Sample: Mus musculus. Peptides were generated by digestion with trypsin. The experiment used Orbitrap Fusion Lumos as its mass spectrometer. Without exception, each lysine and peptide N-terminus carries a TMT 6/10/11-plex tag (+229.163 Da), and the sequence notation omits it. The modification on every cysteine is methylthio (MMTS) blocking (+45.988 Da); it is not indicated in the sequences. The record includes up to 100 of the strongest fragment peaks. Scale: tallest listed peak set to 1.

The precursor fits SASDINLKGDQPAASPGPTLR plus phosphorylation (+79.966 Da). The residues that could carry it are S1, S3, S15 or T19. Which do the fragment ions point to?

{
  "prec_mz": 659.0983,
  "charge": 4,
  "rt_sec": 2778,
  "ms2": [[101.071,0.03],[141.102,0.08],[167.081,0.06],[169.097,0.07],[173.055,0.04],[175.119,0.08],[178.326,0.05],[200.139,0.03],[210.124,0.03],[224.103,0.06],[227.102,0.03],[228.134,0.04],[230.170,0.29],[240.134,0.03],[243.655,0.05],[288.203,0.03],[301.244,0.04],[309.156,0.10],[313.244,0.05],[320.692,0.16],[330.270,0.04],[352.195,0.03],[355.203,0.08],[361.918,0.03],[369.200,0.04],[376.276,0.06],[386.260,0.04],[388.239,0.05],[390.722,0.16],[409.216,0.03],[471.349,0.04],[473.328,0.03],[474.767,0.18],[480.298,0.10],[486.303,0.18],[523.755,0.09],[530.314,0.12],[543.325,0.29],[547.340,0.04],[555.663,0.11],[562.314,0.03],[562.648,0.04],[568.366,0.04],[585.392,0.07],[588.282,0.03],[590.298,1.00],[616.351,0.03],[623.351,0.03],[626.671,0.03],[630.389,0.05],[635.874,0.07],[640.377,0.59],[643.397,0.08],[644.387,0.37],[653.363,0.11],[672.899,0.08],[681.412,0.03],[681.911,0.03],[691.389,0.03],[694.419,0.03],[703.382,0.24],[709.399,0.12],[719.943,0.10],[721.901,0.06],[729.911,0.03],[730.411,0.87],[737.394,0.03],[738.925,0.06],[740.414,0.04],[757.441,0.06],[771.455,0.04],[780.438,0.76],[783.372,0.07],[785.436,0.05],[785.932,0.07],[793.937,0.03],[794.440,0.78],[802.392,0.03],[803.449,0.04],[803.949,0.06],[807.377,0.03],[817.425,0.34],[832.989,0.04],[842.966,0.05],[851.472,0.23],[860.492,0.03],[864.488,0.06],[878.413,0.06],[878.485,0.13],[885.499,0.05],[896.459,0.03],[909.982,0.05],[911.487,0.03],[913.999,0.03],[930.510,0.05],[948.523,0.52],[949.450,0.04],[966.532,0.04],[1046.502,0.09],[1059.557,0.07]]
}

S15 accounts for y4 at 486.303, y5 at 543.325 and y6 at 640.377, which T19 cannot do. For b4 at 590.298, b10^2+ at 730.411 and b11^2+ at 794.440, S15 gives a match and placement on S3 gives none. b4 at 590.298, b10^2+ at 730.411 and b11^2+ at 794.440 can be matched with the modification on S15, but not with it on S1. The position is S15, as in SASDINLKGDQPAAS(ph)PGPTLR.

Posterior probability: 0.99
What each peak is: 101.071 Q immonium, 141.102 int PA-CO, 169.097 int PA, 173.055 int GD, 175.119 y1, 200.139 int IN-CO, 228.134 int IN, 230.170 intact tag, 240.134 int PAA, 243.655 y4^2+, 288.203 y2, 320.692 y6^2+, 355.203 y7-H3PO4^2+, 388.239 b2, 390.722 y8-H3PO4^2+, 471.349 int LK, 474.767 y10-H3PO4^2+, 486.303 y4, 523.755 y10^2+, 530.314 int KGD, 543.325 y5, 585.392 int NLK, 590.298 b4, 623.351 y6-NH3, 635.874 b8-NH3^2+, 640.377 y6, 643.397 int LKGD, 644.387 b8^2+, 672.899 b9^2+, 703.382 b5, 709.399 y7-H3PO4, 721.901 b10-NH3^2+, 730.411 b10^2+, 780.438 y8-H3PO4, 785.436 b11-H2O^2+, 785.932 b11-NH3^2+, 794.440 b11^2+, 803.449 y14-H3PO4^2+, 803.949 y14-H3PO4^2+ 13C, 807.377 y7, 817.425 b6, 842.966 b12^2+, 851.472 y9-H3PO4, 878.413 y8, 878.485 b13^2+, 913.999 b14^2+, 930.510 b7, 948.523 y10-H3PO4, 949.450 y9, 1046.502 y10